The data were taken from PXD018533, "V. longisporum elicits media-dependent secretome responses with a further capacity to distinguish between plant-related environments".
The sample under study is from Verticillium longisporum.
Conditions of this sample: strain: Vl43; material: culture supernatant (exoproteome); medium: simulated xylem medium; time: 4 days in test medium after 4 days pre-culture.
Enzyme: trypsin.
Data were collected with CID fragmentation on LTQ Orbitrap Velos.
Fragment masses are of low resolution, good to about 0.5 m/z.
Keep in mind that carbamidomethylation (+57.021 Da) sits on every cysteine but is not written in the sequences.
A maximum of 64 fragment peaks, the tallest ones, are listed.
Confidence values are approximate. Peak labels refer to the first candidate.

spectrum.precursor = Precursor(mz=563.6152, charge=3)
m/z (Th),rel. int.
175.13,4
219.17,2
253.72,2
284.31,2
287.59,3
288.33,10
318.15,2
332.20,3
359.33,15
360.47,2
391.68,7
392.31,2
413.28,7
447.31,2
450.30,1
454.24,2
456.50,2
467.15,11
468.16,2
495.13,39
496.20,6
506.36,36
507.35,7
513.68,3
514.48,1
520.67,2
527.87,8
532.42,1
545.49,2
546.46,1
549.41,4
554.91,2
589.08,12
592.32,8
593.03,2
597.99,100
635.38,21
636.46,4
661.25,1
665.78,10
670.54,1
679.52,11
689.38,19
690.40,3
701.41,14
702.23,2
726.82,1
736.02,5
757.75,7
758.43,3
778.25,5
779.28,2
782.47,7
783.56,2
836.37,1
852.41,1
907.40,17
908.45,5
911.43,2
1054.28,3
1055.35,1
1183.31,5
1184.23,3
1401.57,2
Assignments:
y10++ 597.99
b4 495.13
y4 506.36
y5 635.38
b8 907.40
y3 359.33
b12++ 701.41
y10-H2O++ 589.08
a4 467.15
y11++ 679.52
y2 288.33
b11++ 665.78
b9++ 527.87
y6++ 391.68
y6 782.47
y4 isotope 507.35
b4 isotope 496.20
b7 778.25
y12++ 736.02
b8 isotope 908.45
y9++ 549.41
y5 isotope 636.46
y1 175.13
b3 332.20
y6 isotope 783.56
y4++ 253.72
y7++ 456.50
b8++ 454.24
b2 219.17
y3 isotope 360.47
y7 911.43
b7 isotope 779.28
Rank 1: FALYPGEEFEFALR
Probability: 0.99
Mods: none; Elemental formula: C82H113N17O22; Theoretical neutral mass: 1687.8246 Da; Bond coverage: 11 of 13; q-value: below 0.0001; Observed mass: 1687.824 Da